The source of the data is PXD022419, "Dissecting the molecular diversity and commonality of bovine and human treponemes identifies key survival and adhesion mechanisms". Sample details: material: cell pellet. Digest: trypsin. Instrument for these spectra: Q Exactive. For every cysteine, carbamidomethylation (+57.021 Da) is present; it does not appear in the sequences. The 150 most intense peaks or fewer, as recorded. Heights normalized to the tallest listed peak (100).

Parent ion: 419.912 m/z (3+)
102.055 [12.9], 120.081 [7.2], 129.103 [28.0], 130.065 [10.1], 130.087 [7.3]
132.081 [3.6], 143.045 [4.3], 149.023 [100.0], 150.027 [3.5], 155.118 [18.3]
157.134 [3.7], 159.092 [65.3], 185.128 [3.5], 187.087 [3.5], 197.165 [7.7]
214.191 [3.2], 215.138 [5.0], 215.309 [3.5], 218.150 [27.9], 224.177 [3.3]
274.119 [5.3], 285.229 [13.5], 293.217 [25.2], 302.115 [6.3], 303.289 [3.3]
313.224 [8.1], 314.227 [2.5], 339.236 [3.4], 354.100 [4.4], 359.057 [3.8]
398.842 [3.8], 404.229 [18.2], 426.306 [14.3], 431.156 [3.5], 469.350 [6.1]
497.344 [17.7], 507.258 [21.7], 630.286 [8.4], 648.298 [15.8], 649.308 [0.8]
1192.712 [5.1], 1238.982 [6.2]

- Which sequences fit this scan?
  KLLAAIEDWAK
Estimated confidence: 99%
Other candidates: nothing close

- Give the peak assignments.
  - 102.055: imm E
- 129.103: y1-H2O
- 130.087: y1-NH3
- 159.092: imm W
- 214.191: a2
- 218.150: y2
- 224.177: b2-H2O
- 404.229: y3
- 426.306: b4
- 431.156: internal EDW
- 469.350: a5
- 497.344: b5
- 630.286: y5-H2O
- 648.298: y5

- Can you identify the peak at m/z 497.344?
  m/z: 497.344 | Ion: b5 | Description: the first 5 residues (KLLAA), charge 1+